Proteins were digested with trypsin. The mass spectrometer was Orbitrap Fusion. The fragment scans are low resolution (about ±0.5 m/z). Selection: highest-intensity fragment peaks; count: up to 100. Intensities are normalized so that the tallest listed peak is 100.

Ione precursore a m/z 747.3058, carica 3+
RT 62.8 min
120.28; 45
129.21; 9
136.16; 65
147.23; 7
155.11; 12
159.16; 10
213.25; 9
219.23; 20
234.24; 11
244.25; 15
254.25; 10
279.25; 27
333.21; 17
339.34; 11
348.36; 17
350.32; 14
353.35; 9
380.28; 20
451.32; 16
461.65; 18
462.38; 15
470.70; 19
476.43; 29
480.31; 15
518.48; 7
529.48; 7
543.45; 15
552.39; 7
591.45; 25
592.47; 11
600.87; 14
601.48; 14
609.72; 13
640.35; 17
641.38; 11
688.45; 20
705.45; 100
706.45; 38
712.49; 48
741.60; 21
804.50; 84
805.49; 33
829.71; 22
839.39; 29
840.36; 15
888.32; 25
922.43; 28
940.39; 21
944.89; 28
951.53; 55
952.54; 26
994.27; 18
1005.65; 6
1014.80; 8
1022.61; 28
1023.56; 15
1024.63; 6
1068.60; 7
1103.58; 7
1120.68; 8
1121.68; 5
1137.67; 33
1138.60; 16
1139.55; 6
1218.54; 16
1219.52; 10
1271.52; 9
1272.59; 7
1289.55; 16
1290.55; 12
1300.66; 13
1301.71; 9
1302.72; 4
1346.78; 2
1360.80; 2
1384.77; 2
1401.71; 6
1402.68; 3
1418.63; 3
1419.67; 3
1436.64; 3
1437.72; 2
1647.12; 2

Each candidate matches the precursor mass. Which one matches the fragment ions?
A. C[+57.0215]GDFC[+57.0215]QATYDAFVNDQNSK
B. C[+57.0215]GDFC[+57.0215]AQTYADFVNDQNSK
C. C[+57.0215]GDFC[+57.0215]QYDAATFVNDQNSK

A
In terms of matched b and y ions, the counts are 22 for A, 20 for B and 14 for C.

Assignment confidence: near certain, 99%
Fragment annotation: 705.45: y6, 804.50: y7, 136.16: Y immonium, 951.53: y8, 120.28: F immonium, 706.45: y6 13C, 805.49: y7 13C, 1137.67: y10, 839.39: b7, 476.43: y4, 922.43: b8-H2O, 1022.61: y9, 952.54: y8 13C, 591.45: y5, 741.60: precursor-H2O^3+, 940.39: b8, 688.45: y6-NH3, 333.21: b3, 348.36: y3, 640.35: b5, 1289.55: b11, 1218.54: b10, 1138.60: y10 13C, 840.36: b7 13C, 543.45: b9-H2O^2+, 480.31: b4, 1023.56: y9 13C, 600.87: b10-H2O^2+, 609.72: b10^2+, 1300.66: y11, 1290.55: b11 13C, 234.24: y2, 592.47: y5 13C, 1219.52: b10 13C, 353.35: y6^2+, 129.21: y1-H2O, 1301.71: y11 13C, 1271.52: b11-H2O, 147.23: y1, 552.39: b9^2+, 1103.58: b9, 1401.71: y12, 1005.65: y9-NH3, 1418.63: b12-H2O, 1402.68: y12 13C, 1436.64: b12, 1419.67: b12-H2O 13C, 1437.72: b12 13C